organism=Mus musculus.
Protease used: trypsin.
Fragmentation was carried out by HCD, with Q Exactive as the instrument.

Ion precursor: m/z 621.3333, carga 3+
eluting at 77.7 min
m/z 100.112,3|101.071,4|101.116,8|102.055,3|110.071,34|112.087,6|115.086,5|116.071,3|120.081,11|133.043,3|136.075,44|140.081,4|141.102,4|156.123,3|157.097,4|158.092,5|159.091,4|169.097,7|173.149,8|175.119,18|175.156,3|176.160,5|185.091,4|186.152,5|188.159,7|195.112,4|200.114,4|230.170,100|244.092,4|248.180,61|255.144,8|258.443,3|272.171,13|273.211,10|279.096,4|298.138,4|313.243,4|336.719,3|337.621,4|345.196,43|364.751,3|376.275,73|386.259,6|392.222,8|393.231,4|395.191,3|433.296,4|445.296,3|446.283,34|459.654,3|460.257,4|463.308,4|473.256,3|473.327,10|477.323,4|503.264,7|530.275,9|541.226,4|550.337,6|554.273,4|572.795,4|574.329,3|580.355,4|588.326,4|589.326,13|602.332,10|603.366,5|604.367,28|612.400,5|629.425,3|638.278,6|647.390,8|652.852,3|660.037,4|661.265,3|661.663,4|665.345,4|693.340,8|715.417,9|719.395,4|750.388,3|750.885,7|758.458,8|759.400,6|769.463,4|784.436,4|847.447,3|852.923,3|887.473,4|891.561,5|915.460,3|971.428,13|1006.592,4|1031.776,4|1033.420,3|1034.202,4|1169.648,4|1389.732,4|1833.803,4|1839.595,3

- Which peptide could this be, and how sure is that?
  {"[+229.1629]-N[+0.9840]QGYYDYVK[+229.1629]PR": "confident"}

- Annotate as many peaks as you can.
  y1 at 175.119 | y2 at 272.171 | y3 at 629.425 | y4^2 at 364.751 | y5 at 891.561 | y5^2 at 446.283 | y6 at 1006.592 | y7 at 1169.648 | y9 at 1389.732 | y10^2 at 759.400 | b1 at 345.196 | b2 at 473.256 | b3 at 530.275 | b4 at 693.340 | b6 at 971.428 | y1-17 at 158.092 | y2-17 at 255.144 | y3-17 at 612.400 | y10-18^2 at 750.388 | y10-17^2 at 750.885 | a4 at 665.345 | int(YDYV) at 541.226 | imm Q at 101.071 | imm R-17 at 112.087 | imm Y at 136.075 | intact tag at 230.170

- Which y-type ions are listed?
  y1, y2, y3, y4, y5, y6, y7, y9 and y10.

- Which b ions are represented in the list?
  b1, b2, b3, b4 and b6.

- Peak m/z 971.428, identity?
  The peak at m/z 971.428 is assigned to b6, which represents the first 6 residues (NQGYYD), charge 1+.

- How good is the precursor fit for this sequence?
  The m/z should be 621.3331 in theory, so the error is +0.3 ppm.